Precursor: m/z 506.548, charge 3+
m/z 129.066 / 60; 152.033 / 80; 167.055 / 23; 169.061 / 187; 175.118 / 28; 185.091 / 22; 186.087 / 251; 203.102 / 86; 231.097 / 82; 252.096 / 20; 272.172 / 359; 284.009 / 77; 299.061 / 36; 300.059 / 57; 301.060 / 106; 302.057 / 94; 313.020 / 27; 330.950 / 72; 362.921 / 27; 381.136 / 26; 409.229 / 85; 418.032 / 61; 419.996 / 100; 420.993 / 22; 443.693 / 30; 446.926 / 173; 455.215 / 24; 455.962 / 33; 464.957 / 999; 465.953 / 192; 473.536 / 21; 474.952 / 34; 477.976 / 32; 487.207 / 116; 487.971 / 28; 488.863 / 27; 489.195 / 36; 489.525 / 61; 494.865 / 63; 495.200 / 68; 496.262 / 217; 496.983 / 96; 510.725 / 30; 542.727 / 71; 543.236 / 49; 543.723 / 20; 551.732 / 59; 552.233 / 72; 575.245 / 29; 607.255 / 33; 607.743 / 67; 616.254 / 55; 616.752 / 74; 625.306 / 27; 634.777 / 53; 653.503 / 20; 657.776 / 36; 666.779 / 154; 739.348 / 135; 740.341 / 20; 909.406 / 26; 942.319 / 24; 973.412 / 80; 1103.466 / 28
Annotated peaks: 272.172 y2+; 186.087 b2+; 496.262 y4+; 169.061 b2-NH3+; 666.779 y11++; 739.348 y6+; 487.207 y8++; 409.229 y3+; 973.412 y8+; 616.752 y10++ isotope; 552.233 y9++ isotope; 542.727 y9-H2O++; 607.743 y10-NH3++; 551.732 y9++; 616.254 y10++; 634.777 y11-CH4SO++; 657.776 y11-H2O++; 443.693 y7++; 175.118 y1+; 625.306 y5+; 455.215 y8-CH4SO++
Hits: {"GQTEESM[Oxidation]NESHPR": "99%"}
Modified residues: oxidation on M7
Formula: C58H92N20O26S
Monoisotopic mass: 1516.6212 Da
Source protein: NADPH oxidase 1 (NOX1, Q9Y5S8)
Residues: 229-241
Taxon: Homo sapiens
Neutral mass: 1516.622 Da

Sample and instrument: Sample organism: Homo sapiens. The protease used was trypsin. Fragmentation type: HCD.